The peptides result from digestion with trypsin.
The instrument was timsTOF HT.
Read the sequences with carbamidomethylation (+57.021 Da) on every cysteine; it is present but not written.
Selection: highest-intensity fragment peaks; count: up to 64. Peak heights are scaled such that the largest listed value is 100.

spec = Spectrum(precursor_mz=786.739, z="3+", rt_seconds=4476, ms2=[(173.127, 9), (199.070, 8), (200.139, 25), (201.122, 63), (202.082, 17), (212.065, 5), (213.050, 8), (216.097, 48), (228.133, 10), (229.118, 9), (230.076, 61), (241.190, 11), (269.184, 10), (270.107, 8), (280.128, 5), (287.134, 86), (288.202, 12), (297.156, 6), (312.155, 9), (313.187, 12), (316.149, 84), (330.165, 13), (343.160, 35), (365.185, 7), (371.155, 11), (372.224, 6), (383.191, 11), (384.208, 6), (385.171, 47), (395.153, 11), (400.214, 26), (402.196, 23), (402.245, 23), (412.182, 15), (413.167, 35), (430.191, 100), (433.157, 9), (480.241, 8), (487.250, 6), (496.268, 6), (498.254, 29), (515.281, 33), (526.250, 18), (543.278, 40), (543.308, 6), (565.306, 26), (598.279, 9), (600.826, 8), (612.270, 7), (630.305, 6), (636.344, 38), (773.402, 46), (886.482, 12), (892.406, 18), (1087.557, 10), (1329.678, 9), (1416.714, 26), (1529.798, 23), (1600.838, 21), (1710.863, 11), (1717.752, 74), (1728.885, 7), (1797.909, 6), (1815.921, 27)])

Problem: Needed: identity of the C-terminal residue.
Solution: That is arginine (R).

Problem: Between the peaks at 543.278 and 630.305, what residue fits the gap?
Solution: They sit 87.027 apart, and that matches serine (S) (residue mass 87.032).

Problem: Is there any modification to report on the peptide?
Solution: No, there is none to report.

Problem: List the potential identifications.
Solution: SLDNISQALSELSNLHAYNLR
Confidence: 0.99
Next best: n/a

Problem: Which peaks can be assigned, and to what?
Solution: 288.202 [y2]; 402.245 [y3]; 565.306 [y4]; 636.344 [y5]; 773.402 [y6]; 886.482 [y7]; 1087.557 [y9]; 600.826 [y10++]; 1329.678 [y11]; 1416.714 [y12]; 1529.798 [y13]; 1600.838 [y14]; 1728.885 [y15]; 1815.921 [y16]; 201.122 [b2]; 316.149 [b3]; 430.191 [b4]; 543.278 [b5]; 630.305 [b6]; 1710.863 [y15-H2O]; 1797.909 [y16-H2O]; 412.182 [b4-H2O]; 413.167 [b4-NH3]; 526.250 [b5-NH3]; 173.127 [a2]; 402.196 [a4]; 515.281 [a5]; 200.139 [int. NI-CO]; 202.082 [int. SN]; 216.097 [int. SQ]; 228.133 [int. NI]; 229.118 [int. LD]; 230.076 [int. DN]; 287.134 [int. SQA]; 312.155 [int. LSE-H2O]; 313.187 [int. QAL]; 330.165 [int. LSE]; 343.160 [int. LDN]; 400.214 [int. ISQA]

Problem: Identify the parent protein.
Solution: Hemoglobin subunit alpha-D (HBA1, A0A1V0ENL2, Anser cygnoides), residues 72 to 92 (other genes whose proteins hold it: 1).